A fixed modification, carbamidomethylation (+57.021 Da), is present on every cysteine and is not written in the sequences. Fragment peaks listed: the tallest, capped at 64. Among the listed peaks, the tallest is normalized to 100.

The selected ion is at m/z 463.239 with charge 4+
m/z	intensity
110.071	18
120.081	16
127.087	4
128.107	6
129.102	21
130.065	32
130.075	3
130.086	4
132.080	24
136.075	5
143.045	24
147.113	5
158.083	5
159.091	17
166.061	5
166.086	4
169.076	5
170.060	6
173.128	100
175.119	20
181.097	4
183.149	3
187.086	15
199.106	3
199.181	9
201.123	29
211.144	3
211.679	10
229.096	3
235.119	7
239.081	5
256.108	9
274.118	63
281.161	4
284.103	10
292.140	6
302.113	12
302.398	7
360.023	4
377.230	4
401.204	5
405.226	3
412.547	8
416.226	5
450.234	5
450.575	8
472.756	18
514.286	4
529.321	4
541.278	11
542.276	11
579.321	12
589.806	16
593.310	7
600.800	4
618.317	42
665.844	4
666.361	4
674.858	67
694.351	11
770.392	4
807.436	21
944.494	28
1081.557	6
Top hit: DWSILGPHHLDEFKR
Posterior probability: 0.99
PTMs: none | Monoisotopic mass: 1848.9271 Da | Share of listed intensity explained: 63% | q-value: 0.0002 | Neutral mass: 1848.927 Da
What each peak is:
* 173.128 = int. SI-CO
* 674.858 = y11 2+
* 274.118 = a2
* 618.317 = y10 2+
* 201.123 = int. SI
* 944.494 = y7
* 807.436 = y6
* 175.119 = y1
* 110.071 = H immonium
* 159.091 = W immonium
* 589.806 = y9 2+
* 120.081 = F immonium
* 302.113 = b2
* 579.321 = y4
* 694.351 = y5
* 541.278 = y8 2+
* 284.103 = b2-H2O
* 412.547 = y10 3+
* 235.119 = int. PH
* 1081.557 = y8
* 292.140 = int. GPH
* 281.161 = y4-H2O 2+
* 405.226 = int. LGPH

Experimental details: The study covers Mus musculus and Rattus norvegicus. Proteolysis: trypsin. The data were collected using HCD fragmentation.